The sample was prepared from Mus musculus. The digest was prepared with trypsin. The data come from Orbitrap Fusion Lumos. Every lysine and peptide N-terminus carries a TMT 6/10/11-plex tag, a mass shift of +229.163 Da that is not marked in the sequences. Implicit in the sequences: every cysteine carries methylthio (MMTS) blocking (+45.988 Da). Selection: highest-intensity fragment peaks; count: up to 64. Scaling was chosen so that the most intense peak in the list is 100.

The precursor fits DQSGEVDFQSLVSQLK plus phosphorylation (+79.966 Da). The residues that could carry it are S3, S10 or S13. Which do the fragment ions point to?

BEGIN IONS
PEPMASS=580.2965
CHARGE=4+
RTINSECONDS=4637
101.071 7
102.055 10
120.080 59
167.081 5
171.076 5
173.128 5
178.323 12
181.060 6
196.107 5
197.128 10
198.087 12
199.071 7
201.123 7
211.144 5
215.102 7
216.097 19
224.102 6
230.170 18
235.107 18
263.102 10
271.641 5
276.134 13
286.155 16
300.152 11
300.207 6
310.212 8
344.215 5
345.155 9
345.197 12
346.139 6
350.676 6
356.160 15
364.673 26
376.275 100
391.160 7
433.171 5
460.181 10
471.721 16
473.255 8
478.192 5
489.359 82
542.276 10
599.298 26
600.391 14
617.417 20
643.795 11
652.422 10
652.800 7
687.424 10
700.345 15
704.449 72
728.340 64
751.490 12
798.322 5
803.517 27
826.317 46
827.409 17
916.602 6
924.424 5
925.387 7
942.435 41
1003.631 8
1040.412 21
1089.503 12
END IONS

Answer: S3 (DQS(+79.97)GEVDFQSLVSQLK). The ions b5 at 826.317, y7 at 1003.631 and b7 at 1040.412 fit S3 and not S10. Ion(s) y4 at 704.449, y5 at 803.517 and b5 at 826.317: match for S3, no match for S13.

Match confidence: 0.99
Peak assignments:
Q immonium 101.071
E immonium 102.055
F immonium 120.080
internal SL-CO 173.128
internal QS-H2O 198.087
internal SL 201.123
internal VD 215.102
internal QS 216.097
whole tag 230.170
internal DF-CO 235.107
internal DF 263.102
internal FQ 276.134
y4-NH3²⁺ 344.215
b1 345.197
y1 376.275
internal DFQ 391.160
b2 473.255
internal DFQS 478.192
y2 489.359
b3-H3PO4 542.276
b4-H3PO4 599.298
y3-NH3 600.391
y3 617.417
y4-NH3 687.424
y4 704.449
b5-H3PO4 728.340
a5 798.322
y5 803.517
b5 826.317
b6-H3PO4 827.409
y6 916.602
b6 925.387
b7-H3PO4 942.435
y7 1003.631
b7 1040.412
b8-H3PO4 1089.503